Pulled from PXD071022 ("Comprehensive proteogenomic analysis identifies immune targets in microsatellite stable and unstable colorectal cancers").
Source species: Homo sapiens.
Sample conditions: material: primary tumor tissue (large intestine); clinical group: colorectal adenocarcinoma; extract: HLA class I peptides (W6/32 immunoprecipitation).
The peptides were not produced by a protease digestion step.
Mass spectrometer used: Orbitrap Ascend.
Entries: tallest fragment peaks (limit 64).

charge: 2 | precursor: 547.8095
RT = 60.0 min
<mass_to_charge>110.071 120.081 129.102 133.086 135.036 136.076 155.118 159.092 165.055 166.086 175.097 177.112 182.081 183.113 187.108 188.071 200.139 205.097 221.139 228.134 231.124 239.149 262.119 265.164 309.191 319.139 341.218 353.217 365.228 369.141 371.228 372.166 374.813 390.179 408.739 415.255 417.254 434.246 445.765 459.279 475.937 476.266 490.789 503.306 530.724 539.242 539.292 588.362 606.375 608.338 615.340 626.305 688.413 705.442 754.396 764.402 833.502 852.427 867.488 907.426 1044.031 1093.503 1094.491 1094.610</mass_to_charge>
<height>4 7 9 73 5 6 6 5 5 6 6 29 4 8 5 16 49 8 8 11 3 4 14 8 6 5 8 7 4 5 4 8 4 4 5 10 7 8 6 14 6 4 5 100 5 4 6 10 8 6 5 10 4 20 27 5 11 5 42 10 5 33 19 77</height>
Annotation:
* 205.097 = y1 +W
* 262.119 = y2 +G
* 390.179 = y3 +Q
* 626.305 = y5 +HV
* 754.396 = y6 +K
* 867.488 = y7 +I
* 434.246 = y7^2+
* 490.789 = y8^2+ +L
* 228.134 = b2 +NL
* 341.218 = b3 +I
* 606.375 = b5 +KH
* 705.442 = b6 +V
* 833.502 = b7 +Q
* 417.254 = b7^2+
* 445.765 = b8^2+ +G
* 372.166 = y3-H2O
* 588.362 = b5-H2O
* 688.413 = b6-NH3
* 408.739 = b7-NH3^2+
* 200.139 = a2
* 539.292 = prec-NH3^2+
* 1094.610 = prec
* 365.228 = int. KHV
* 110.071 = imm. H
* 159.092 = imm. W
Candidate: NLIKHVQGW - 0.99
Molecular formula: C51H79N15O12
Mass error: +1.1 ppm
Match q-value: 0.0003
Protein: WW domain-containing adapter protein with coiled-coil (WAC, Q9BTA9)
Location: 566-574
Order not shown by the fragments: none